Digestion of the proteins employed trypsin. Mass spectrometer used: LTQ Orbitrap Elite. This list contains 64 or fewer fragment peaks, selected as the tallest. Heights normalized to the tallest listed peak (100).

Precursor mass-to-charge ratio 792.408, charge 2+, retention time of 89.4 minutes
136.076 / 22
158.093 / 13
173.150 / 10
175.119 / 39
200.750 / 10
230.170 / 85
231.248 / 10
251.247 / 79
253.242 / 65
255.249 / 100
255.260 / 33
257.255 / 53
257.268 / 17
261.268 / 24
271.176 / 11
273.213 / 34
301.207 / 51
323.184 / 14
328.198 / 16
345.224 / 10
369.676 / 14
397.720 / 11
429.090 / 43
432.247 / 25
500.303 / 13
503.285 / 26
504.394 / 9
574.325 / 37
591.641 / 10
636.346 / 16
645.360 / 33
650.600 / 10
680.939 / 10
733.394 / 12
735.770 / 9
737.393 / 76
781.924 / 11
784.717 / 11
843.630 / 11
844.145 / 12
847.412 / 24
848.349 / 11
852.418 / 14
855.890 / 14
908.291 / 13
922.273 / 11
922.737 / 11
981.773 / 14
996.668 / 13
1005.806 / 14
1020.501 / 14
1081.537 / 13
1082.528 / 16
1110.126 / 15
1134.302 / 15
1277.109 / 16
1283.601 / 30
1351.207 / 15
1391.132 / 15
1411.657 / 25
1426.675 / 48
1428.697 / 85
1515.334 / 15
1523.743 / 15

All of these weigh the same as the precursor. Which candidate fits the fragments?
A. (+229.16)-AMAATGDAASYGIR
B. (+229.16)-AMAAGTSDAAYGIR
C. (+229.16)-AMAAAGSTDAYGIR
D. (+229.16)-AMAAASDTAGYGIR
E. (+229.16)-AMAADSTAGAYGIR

D; (+229.16)-AMAAASDTAGYGIR. Matched b and y ions per candidate: 11 for A, 9 for B, 9 for C, 13 for D and 9 for E.

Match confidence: 99%
Fragment annotation:
immonium Y: 136.076
y1-17: 158.093
y1: 175.119
intact tag: 230.170
y2-17: 271.176
a1: 273.213
b1: 301.207
y3-17: 328.198
y3: 345.224
b2: 432.247
b3: 503.285
b4: 574.325
y6: 636.346
b5: 645.360
y7: 737.393
b7: 847.412
y8: 852.418
y11: 1081.537
y13: 1283.601